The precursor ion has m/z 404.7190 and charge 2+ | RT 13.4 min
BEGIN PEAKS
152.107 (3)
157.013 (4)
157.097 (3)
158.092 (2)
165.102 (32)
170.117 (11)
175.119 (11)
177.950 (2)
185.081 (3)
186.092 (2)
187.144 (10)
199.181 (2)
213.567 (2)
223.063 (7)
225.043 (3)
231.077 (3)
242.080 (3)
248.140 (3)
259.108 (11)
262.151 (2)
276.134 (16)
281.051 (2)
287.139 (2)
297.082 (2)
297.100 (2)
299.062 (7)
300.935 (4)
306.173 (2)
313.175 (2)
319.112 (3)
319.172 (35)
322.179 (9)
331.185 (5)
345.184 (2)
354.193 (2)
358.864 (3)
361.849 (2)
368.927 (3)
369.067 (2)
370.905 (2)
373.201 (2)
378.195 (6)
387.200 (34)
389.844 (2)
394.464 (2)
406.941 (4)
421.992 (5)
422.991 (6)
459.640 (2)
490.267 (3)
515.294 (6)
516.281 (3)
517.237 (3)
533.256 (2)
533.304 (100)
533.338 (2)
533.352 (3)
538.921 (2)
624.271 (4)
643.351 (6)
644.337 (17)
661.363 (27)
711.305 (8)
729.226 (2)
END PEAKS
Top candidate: FGAK(hib)GSR
Posterior probability: 90%
PTMs: hydroxyisobutyrylation on K4 | Theoretical neutral mass: 807.4239 Da | Error: -0.6 ppm | Observed mass: 807.423 Da
Ion assignments: 175.119 is y1+, 262.151 is y2+, 319.172 is y3+, 533.304 is y4+, 661.363 is y6+, 331.185 is y6++, 276.134 is b3+, 490.267 is b4+, 158.092 is y1-NH3+, 515.294 is y4-H2O+, 516.281 is y4-NH3+, 643.351 is y6-H2O+, 644.337 is y6-NH3+, 322.179 is y6-H2O++, 248.140 is a3+

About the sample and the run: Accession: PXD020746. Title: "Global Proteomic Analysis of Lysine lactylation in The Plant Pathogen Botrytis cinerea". Sample details: organism: Botrytis cinerea; strain: B05.10; material: mycelium; genotype: wild type; medium: YEPD; extract: anti-lactyllysine enriched tryptic peptides. Proteins were cut into peptides with trypsin. The mass spectrometer used was Q Exactive HF, with HCD as the fragmentation method.